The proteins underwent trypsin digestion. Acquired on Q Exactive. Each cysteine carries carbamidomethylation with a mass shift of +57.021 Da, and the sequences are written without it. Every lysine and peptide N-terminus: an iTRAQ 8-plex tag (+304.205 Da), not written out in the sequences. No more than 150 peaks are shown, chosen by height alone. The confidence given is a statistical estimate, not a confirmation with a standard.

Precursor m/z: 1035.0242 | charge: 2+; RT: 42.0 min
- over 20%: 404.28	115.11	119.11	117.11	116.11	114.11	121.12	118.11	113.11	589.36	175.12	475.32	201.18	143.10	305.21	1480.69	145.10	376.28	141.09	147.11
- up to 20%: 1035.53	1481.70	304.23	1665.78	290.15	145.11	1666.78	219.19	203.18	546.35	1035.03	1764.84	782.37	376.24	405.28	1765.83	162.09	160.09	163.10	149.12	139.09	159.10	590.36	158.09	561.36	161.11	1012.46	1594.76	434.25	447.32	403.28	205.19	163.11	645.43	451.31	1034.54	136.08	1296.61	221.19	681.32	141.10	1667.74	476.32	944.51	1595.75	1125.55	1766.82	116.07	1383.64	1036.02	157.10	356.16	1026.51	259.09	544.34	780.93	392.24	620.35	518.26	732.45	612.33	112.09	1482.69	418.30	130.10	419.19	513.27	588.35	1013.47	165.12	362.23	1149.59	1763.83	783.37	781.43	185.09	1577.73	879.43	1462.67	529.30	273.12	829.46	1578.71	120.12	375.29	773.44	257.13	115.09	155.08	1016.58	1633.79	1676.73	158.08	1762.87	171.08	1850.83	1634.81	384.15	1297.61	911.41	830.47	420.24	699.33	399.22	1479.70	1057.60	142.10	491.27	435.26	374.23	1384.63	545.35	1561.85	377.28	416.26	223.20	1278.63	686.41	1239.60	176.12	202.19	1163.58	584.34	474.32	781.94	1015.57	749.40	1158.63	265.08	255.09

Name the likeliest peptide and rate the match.
VANPSGNLTETYVQ[Deamidated]DR, probability 99%

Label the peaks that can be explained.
{"175.12": "y1+", "290.15": "y2+", "419.19": "y3+", "518.26": "y4+", "681.32": "y5+", "782.37": "y6+", "911.41": "y7+", "1012.46": "y8+", "1125.55": "y9+", "1239.60": "y10+", "1296.61": "y11+", "1383.64": "y12+", "1480.69": "y13+", "1665.78": "y15+", "404.28": "b1+", "475.32": "b2+", "589.36": "b3+", "686.41": "b4+", "773.44": "b5+", "944.51": "b7+", "1057.60": "b8+", "158.09": "y1-NH3+", "273.12": "y2-NH3+", "1462.67": "y13-H2O+", "1762.87": "b14-NH3+", "376.28": "a1+", "447.32": "a2+", "561.36": "a3+", "1026.51": "prec-NH3++", "1035.03": "prec++", "157.10": "internal PS-CO", "185.09": "internal PS", "356.16": "internal NPSG", "112.09": "imm(R-NH3)", "136.08": "imm(Y)", "113.11": "tag reporter", "114.11": "tag reporter", "115.11": "tag reporter", "116.11": "tag reporter", "117.11": "tag reporter", "118.11": "tag reporter", "119.11": "tag reporter", "120.12": "tag reporter", "121.12": "tag reporter", "176.12": "y1+ isotope", "377.28": "a1+ isotope", "405.28": "b1+ isotope", "476.32": "b2+ isotope", "590.36": "b3+ isotope", "783.37": "y6+ isotope", "1013.47": "y8+ isotope", "1035.53": "prec++ isotope", "1036.02": "prec++ 2nd isotope", "1297.61": "y11+ isotope", "1384.63": "y12+ isotope", "1481.70": "y13+ isotope", "1666.78": "y15+ isotope"}

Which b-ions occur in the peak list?
b1, b2, b3, b4, b5, b7 and b8.

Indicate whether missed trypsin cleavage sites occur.
No.